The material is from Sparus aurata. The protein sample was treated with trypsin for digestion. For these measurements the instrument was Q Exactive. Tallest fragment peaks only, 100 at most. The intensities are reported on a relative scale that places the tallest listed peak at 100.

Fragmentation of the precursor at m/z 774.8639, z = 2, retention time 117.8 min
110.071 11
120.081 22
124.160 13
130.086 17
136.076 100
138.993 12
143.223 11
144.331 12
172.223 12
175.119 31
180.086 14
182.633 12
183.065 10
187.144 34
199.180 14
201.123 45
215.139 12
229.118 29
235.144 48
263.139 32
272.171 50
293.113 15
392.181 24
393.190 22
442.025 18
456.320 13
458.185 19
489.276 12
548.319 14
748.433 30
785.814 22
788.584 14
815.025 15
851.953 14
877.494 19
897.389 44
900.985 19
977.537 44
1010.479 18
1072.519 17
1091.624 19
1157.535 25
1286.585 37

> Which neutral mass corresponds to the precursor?
Mass (neutral) 1547.713 Da, computed as (m/z − 1.00728) × 2.

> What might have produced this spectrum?
VYEFLNQFDSMR
Estimated probability: 99%

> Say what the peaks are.
136.076  immonium Y
235.144  a2
897.389  y7
1286.585  y10
263.139  b2
175.119  y1
1157.535  y9
392.181  b3
120.081  immonium F
393.190  y3
1010.479  y8

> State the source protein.
26S proteasome non-ATPase regulatory subunit 3 (PSMD3, A0A671WHM3), residues 202 to 213.